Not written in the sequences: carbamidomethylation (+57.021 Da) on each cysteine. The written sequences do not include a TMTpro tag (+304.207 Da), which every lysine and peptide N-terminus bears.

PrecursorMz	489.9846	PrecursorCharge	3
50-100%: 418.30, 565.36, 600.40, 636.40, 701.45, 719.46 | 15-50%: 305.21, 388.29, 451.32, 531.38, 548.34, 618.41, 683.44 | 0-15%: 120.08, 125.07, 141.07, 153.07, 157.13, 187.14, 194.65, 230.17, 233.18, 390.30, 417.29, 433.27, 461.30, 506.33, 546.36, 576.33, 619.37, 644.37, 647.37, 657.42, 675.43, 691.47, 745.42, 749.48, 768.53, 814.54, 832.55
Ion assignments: tag ion = 305.21; a1+ = 390.30; b1+ = 418.30; y1+ = 451.32; b2+ = 531.38; y2-NH3+ = 548.34; y2+ = 565.36; b3-H2O+ = 600.40; b3+ = 618.41; y3-NH3+ = 619.37; y3+ = 636.40; a4+ = 691.47; b4-H2O+ = 701.45; b4+ = 719.46; y4+ = 749.48; b5-H2O+ = 814.54; b5+ = 832.55
Candidate: IISTLANK - 99%
Molecular formula: C54[13C]14H120N12[15N]4O18; Theoretical neutral mass: 1466.9318 Da; Precursor error: +0.1 ppm; Intensity explained: 80%; Cleavages seen: 7 of 7; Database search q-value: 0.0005

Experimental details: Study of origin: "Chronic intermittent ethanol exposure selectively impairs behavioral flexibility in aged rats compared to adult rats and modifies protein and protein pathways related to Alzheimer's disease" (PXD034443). In terms of species, the sample is from Rattus norvegicus. Conditions of this sample: material: hippocampus; time: young adult (8 weeks old at start); tmt mix: ethanol gavage and water gavage rats; fraction: 22. Digestion enzyme: trypsin. The instrument was Q Exactive HF.